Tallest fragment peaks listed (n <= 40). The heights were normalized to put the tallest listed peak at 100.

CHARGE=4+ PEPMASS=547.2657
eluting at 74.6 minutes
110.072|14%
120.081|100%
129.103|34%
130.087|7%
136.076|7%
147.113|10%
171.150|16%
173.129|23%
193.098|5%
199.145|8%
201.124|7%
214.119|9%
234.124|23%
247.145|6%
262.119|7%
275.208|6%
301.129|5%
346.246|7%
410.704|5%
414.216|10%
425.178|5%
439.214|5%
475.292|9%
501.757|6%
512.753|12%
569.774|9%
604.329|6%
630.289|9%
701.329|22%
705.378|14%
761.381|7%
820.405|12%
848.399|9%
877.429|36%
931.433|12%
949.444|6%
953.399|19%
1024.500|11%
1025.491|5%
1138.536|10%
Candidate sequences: {"LYHSEAFTVNFGDTEEAKK": "very strong, 99%"}
Calculated mass: 2185.0328 Da
Error: +0.4 ppm
From protein: Alpha-1-antitrypsin (SERPINA1, P01009)
Residues: 161-179
Organism: Homo sapiens
Order not fixed by the main ion series: L1-H3, S4-E5
Fragment ions:
110.072|14% immonium H
120.081|100% immonium F
129.103|34% y1-H2O
130.087|7% y1-NH3
136.076|7% immonium Y
147.113|10% y1
171.150|16% none
173.129|23% int(TV-CO)
193.098|5% none
199.145|8% none
201.124|7% int(TV)
214.119|9% int(VN)
234.124|23% int(NF-CO)
247.145|6% none
262.119|7% int(NF)
275.208|6% y2
301.129|5% int(YH)
346.246|7% y3
410.704|5% y7 2+
414.216|10% b3
425.178|5% int(HSEA)
439.214|5% y8 2+
475.292|9% y4
501.757|6% none
512.753|12% y9 2+
569.774|9% y10 2+
604.329|6% y5
630.289|9% b5
701.329|22% b6
705.378|14% y6
761.381|7% none
820.405|12% y7
848.399|9% b7
877.429|36% y8
931.433|12% b8-H2O
949.444|6% b8
953.399|19% none
1024.500|11% y9
1025.491|5% none
1138.536|10% y10

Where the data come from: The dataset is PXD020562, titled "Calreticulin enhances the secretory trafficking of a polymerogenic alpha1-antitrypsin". Source species: Homo sapiens. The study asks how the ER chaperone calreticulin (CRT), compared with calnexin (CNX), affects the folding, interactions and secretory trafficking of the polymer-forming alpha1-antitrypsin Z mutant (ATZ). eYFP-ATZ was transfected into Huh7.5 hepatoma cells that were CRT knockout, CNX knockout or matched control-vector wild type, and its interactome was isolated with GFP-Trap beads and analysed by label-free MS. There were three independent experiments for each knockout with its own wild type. Sample details: strain: Huh7.5; material: hepatoma cells; treatment: transfected with eYFP-ATZ; extract: GFP-Trap pull-down of eYFP-ATZ. Proteins were subjected to digestion with trypsin. Fragmentation: HCD.